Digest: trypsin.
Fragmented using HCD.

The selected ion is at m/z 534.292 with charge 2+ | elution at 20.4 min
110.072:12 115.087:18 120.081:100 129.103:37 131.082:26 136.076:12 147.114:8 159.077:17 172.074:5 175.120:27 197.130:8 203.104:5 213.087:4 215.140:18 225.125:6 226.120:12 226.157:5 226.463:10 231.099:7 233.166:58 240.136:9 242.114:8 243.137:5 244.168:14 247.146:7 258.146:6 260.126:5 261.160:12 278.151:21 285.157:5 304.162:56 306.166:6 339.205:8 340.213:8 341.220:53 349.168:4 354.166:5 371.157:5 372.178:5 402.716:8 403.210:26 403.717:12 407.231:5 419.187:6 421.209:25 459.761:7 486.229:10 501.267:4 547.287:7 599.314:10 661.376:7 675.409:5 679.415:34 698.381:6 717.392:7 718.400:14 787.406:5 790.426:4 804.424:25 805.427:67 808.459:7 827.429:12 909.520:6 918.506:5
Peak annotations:
  147.114 y1 +K
  244.168 y2 +P
  341.220 y3 +P
  679.415 y6 +PQL
  340.213 y6^2
  808.459 y7 +E
  909.520 y8 +T
  159.077 b2 +SA
  260.126 b3 +T
  486.229 b5 +EP
  129.103 y1-18
  226.157 y2-18
  242.114 b3-18
  371.157 b4-18
  131.082 a2
  339.205 int(PQL)
Potential peptides:
  SATEPQLPPK (prob. 99%)
Modified residues: none; Elemental formula: C47H78N12O16; Calculated monoisotopic mass: 1066.5659 Da; Backbone bonds with an ion: 7 of 9; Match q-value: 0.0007; Measured neutral mass: 1066.569 Da; Residues the ladder does not order: S1-A2, Q6-L7